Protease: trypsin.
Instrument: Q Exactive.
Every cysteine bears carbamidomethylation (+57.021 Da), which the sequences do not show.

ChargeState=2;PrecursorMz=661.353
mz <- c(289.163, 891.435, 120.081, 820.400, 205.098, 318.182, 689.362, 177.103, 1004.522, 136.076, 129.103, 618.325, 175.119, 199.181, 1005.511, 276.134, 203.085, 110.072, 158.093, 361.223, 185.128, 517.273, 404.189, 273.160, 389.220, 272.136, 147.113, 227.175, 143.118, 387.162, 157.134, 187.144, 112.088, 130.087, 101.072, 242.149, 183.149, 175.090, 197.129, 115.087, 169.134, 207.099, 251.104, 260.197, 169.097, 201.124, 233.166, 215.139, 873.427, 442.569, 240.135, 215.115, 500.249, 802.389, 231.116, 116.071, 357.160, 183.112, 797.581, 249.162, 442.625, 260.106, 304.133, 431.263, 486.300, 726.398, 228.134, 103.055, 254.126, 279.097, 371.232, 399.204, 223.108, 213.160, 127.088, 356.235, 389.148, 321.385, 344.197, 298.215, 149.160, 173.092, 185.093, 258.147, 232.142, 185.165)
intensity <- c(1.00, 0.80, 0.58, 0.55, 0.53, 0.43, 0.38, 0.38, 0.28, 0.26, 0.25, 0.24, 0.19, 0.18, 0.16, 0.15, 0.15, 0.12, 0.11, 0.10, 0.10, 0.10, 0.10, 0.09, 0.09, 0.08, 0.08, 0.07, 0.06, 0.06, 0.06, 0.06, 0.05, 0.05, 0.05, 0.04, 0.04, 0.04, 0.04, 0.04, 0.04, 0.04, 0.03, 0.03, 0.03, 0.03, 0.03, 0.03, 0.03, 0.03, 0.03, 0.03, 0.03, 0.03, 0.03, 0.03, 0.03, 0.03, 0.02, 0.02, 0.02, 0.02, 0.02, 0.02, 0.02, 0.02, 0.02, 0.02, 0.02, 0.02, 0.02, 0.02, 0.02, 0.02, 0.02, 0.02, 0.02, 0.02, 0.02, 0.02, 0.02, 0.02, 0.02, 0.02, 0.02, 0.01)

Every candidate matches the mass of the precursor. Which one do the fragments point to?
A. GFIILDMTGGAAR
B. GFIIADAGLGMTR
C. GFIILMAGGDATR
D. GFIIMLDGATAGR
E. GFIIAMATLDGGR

The answer is E, GFIIAMATLDGGR. The b and y ion matches total 7 for A, 7 for B, 6 for C, 7 for D and 13 for E.

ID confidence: firm, 99%
Ion assignments: y1 175.12; y2 232.14; y3 289.16; y4 404.19; y5 517.27; y6 618.33; y7 689.36; y8 820.40; y9 891.44; y10 1004.52; b2 205.10; b3 318.18; b4 431.26; y1-NH3 158.09; y2-NH3 215.12; y3-NH3 272.14; y4-NH3 387.16; y5-NH3 500.25; y8-H2O 802.39; y9-H2O 873.43; a2 177.10; int IA-CO 157.13; int AT 173.09; int AM-CO 175.09; int IA 185.13; int TL-CO 187.14; int TL-H2O 197.13; int II-CO 199.18; int AM 203.09; int TL 215.14; int II 227.18; int IIA 298.22; int MAT 304.13; Imm-R-NH3 112.09; Imm-F 120.08